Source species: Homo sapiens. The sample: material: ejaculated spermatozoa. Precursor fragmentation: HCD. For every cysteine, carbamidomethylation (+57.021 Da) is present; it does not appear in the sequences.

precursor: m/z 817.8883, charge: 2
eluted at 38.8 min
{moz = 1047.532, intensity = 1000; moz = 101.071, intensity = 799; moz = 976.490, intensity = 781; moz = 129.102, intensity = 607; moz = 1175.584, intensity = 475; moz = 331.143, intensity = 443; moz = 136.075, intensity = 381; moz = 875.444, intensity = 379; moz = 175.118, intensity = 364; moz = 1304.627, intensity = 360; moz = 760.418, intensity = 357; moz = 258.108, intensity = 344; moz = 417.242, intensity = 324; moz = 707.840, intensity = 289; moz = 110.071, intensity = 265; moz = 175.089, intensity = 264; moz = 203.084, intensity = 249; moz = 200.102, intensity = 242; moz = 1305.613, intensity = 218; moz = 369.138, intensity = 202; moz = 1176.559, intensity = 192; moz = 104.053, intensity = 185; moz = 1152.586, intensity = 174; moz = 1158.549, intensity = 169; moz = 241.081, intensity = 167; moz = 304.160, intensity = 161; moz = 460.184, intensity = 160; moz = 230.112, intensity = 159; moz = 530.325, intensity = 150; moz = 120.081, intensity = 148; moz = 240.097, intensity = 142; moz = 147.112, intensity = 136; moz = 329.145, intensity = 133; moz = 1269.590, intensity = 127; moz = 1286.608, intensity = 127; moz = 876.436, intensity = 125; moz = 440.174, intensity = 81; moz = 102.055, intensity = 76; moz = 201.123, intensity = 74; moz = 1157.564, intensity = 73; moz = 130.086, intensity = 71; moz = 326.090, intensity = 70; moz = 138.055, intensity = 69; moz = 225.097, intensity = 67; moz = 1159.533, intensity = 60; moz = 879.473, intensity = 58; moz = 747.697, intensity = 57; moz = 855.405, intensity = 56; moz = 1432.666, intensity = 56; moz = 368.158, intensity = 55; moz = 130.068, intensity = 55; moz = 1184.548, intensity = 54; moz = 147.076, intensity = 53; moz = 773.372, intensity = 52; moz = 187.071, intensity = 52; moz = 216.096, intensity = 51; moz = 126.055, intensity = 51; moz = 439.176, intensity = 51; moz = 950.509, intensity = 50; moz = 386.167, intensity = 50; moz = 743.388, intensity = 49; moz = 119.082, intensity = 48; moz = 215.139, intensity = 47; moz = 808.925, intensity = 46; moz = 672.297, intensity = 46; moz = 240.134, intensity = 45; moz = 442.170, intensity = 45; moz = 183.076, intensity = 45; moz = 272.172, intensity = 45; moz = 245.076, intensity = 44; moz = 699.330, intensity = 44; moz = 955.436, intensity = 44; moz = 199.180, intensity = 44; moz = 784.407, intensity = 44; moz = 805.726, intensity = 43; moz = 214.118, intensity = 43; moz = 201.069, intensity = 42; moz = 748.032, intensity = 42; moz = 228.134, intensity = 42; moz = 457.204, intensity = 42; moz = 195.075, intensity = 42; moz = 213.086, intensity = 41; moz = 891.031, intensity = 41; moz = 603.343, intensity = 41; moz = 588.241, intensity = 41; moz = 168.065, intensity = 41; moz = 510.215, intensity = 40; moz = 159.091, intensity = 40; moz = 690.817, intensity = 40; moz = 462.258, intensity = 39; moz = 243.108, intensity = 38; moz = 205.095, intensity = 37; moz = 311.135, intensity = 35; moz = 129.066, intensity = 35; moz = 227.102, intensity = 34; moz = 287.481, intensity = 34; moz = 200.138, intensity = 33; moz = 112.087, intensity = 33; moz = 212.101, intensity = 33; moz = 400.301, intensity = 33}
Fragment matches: 175.118 (y1 +R); 304.160 (y2 +E); 417.242 (y3 +L); 530.325 (y4 +I); 760.418 (y6 +TE); 875.444 (y7 +D); 976.490 (y8 +T); 1047.532 (y9 +A); 1175.584 (y10 +Q); 1304.627 (y11 +E); 203.084 (b2 +MA); 331.143 (b3 +Q); 460.184 (b4 +E); 588.241 (b5 +Q); 743.388 (y6-17); 1157.564 (y10-18); 1158.549 (y10-17); 1286.608 (y11-18); 707.840 (y12-18^2); 442.170 (b4-18); 175.089 (a2); 200.102 (int(AQ)); 230.112 (int(QE-28)); 240.097 (int(QE-18)); 258.108 (int(QE)); 311.135 (int(AQE-18)); 329.145 (int(AQE)); 386.167 (int(QEQ)); 457.204 (int(AQEQ)); 101.071 (Imm-Q); 102.055 (Imm-E); 104.053 (Imm-M); 112.087 (Imm-R-17)
Proposed peptide: MAQEQATDTEILER (confident, 99%)
PTMs: none | Theoretical neutral mass: 1633.7618 Da | Precursor mass error: +0.2 ppm | Bond coverage: 11 of 13 | From protein: Sperm-associated antigen 16 protein (SPAG16, Q8N0X2) | Location: 82-95 | Residues the ladder does not order: M1-A2, T9-E10